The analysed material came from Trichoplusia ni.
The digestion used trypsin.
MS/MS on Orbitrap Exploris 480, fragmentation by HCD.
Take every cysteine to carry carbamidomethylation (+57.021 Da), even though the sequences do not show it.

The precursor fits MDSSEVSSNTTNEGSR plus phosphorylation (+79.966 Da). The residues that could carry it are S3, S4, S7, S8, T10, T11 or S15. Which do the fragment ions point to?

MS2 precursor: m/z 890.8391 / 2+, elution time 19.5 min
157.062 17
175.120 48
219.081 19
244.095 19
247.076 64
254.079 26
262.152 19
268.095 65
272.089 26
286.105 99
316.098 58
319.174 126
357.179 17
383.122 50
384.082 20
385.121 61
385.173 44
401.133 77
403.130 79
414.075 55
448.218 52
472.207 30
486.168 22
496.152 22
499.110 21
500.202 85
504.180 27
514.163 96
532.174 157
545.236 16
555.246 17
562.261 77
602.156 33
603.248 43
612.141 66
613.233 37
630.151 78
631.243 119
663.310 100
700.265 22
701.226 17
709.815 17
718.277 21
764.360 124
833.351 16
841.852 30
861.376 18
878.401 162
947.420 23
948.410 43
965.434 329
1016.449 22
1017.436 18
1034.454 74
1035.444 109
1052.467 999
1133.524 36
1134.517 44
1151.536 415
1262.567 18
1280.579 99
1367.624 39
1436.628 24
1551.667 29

It sits on S3: MDS[Phospho]SEVSSNTTNEGSR. Judged by b3 at 414.075 and y13 at 1367.624, the fit is to S3 and not to S4. For y10 at 1052.467, y11 at 1151.536 and y12 at 1280.579, S3 gives a match and placement on S7 gives none. Placement on S3 fits y9 at 965.434, y10 at 1052.467 and y11 at 1151.536; placement on S8 does not.

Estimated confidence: secure, 99%
Fragment assignments:
  175.120 y1
  219.081 a2
  244.095 internal-NE
  247.076 b2
  262.152 y2
  316.098 b3-H3PO4
  319.174 y3
  384.082 internal-S[Phospho]SE
  403.130 b4-H3PO4
  414.075 b3
  448.218 y4
  499.110 internal-DS[Phospho]SE
  532.174 b5-H3PO4
  545.236 y5-NH3
  562.261 y5
  602.156 a5
  612.141 b5-H2O
  630.151 b5
  631.243 b6-H3PO4
  663.310 y6
  718.277 b7-H3PO4
  764.360 y7
  841.852 prec-H3PO4^2
  861.376 y8-NH3
  878.401 y8
  947.420 y9-H2O
  948.410 y9-NH3
  965.434 y9
  1034.454 y10-H2O
  1035.444 y10-NH3
  1052.467 y10
  1133.524 y11-H2O
  1134.517 y11-NH3
  1151.536 y11
  1262.567 y12-H2O
  1280.579 y12
  1367.624 y13
  1436.628 y14-H3PO4
  1551.667 y15-H3PO4